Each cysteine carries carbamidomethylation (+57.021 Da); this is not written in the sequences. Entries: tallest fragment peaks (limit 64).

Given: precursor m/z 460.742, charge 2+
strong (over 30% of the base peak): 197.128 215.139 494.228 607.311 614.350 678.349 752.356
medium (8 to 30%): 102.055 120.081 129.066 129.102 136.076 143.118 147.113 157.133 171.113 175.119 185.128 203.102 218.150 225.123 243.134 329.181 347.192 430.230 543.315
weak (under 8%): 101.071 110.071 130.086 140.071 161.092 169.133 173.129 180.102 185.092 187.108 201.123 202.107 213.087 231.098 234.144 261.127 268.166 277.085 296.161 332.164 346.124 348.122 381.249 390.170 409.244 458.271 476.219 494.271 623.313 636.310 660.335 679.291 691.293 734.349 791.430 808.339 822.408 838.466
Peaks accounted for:
102.055 a1
129.102 y1-H2O
130.086 y1-NH3
147.113 y1
157.133 internal IA-CO
185.128 internal IA
201.123 y2-NH3
215.139 a2
218.150 y2
225.123 b2-H2O
243.134 b2
261.127 internal LM(ox)
277.085 internal M(ox)E
296.161 b3-H2O
329.181 y3-H2O
332.164 internal ALM(ox)
347.192 y3
348.122 internal M(ox)EA
390.170 internal LM(ox)E
409.244 b4-H2O
430.230 y4-CH4SO
476.219 y4-H2O
494.228 y4
543.315 y5-CH4SO
607.311 y5
614.350 y6-CH4SO
660.335 y6-H2O
678.349 y6
791.430 y7
Sequences that fit:
1. EIALM(ox)EAK - 99%
PTMs: oxidation on M5
Theoretical neutral mass: 919.4685 Da
Intensity explained: 65%
Neutral mass: 919.469 Da

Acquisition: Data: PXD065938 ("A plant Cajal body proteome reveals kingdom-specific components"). The sample is from Nicotiana benthamiana. Sample details: material: leaf nuclear fractions and isolated Cajal bodies; extract: fluorescence-activated sorted nuclei and particles, crosslink reversed; method: label-free, Orbitrap Exploris 480, top20 HCD; pooled peak list. For digestion, trypsin was used. Multiply charged fragments may be listed at their singly charged m/z, since the data were charge-deconvoluted.